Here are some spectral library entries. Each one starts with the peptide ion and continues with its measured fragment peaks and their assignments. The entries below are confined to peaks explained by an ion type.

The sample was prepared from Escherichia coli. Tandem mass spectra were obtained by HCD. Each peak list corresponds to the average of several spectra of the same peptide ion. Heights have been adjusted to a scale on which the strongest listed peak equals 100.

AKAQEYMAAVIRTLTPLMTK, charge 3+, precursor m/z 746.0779
[171.112, 7] (internal AV)
[183.113, 14] (b2-NH3)
[183.149, 16] (internal PL-CO)
[185.165, 14] (internal VI-CO)
[199.107, 8] (internal TP)
[200.103, 17] (internal AQ)
[200.139, 56] (b2)
[211.144, 17] (internal PL)
[213.159, 10] (internal VI)
[230.150, 12] (y2-H2O)
[248.161, 52] (y2)
[253.166, 14] (b3-H2O)
[254.149, 6] (b3-NH3)
[258.108, 8] (internal QE)
[271.176, 18] (b3)
[274.118, 7] (internal MAA)
[284.196, 7] (internal AVI)
[329.145, 15] (internal AQE)
[379.200, 28] (y3)
[382.209, 6] (b4-NH3)
[399.233, 6] (b4)
[421.172, 6] (internal QEY)
[474.268, 7] (y4-H2O)
[589.338, 40] (y5)
[672.411, 9] (y12++)
[690.388, 12] (y6)
[691.350, 6] (b6)
[707.928, 13] (y13++)
[708.421, 8] (y13++ 13C)
[722.399, 23] (y19+++)
[740.071, 9] (prec-H2O+++)
[815.442, 10] (b15-H2O++)
[824.448, 21] (b15++)
[854.977, 41] (y15++)
[910.493, 8] (y16-H2O++)
[919.500, 45] (y16++)
[929.514, 20] (b17++)
[975.021, 17] (y17-NH3++)
[983.529, 38] (y17++)
[995.040, 7] (b18++)
[1010.036, 9] (y18-H2O++)
[1010.540, 14] (y18-NH3++)
[1019.048, 100] (y18++)
[1045.561, 7] (b19++)
[1060.606, 6] (y9)
[1173.707, 10] (y10)
[1272.761, 6] (y11)
[1343.805, 9] (y12)
[1414.845, 11] (y13)
P(correct): 99%